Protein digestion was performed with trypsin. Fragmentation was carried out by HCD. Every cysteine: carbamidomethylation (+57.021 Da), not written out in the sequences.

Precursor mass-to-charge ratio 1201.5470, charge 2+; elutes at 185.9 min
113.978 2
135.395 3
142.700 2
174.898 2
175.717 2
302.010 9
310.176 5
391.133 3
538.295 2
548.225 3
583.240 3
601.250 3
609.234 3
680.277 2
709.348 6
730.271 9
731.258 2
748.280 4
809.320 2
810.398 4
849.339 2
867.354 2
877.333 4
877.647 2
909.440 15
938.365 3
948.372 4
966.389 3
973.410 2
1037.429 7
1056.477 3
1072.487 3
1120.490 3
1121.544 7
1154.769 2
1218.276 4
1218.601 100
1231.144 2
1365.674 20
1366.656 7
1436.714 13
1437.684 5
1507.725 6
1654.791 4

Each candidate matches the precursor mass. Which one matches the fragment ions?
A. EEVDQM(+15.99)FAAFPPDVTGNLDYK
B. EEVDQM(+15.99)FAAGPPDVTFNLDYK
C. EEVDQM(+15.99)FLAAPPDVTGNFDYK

Answer: A
b and y ion matches: 15 for A, 11 for B and 6 for C.

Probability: 99%
Identified fragments: 310.176 = y2 | 538.295 = y4 | 583.240 = b5-H2O | 601.250 = b5 | 709.348 = y6 | 730.271 = b6-H2O | 731.258 = b6-NH3 | 748.280 = b6 | 810.398 = y7 | 877.333 = b7-H2O | 948.372 = b8-H2O | 966.389 = b8 | 1037.429 = b9 | 1072.487 = y19++ | 1120.490 = b10-CH4SO | 1121.544 = y10 | 1218.601 = y11 | 1365.674 = y12 | 1436.714 = y13 | 1507.725 = y14 | 1654.791 = y15